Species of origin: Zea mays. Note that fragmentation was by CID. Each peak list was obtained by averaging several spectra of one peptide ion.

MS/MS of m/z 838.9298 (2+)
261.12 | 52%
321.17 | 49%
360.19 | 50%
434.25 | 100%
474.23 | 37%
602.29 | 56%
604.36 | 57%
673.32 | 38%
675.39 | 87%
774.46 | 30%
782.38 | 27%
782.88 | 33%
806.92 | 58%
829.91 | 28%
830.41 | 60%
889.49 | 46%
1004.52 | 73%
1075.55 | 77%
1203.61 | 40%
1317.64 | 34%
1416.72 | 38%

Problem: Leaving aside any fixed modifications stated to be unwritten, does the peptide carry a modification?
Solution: Yes. The peptide carries the following: oxidation on M2.

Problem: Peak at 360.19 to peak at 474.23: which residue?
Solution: Difference 114.04, in line with asparagine (N) (residue mass 114.04).

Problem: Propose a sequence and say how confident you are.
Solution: IM(ox)VNQADDVAGIISSK
How sure: confident
Competing matches: -

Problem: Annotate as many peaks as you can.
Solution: 261.12 b_2, 321.17 y_3, 360.19 b_3, 434.25 y_4, 474.23 b_4, 602.29 b_5, 604.36 y_6, 673.32 b_6, 675.39 y_7, 774.46 y_8, 782.38 y_15++, 782.88 y_15++ isotope, 806.92 parent-CH4SO++, 829.91 parent-H2O++, 830.41 parent-NH3++, 889.49 y_9, 1004.52 y_10, 1075.55 y_11, 1203.61 y_12, 1317.64 y_13, 1416.72 y_14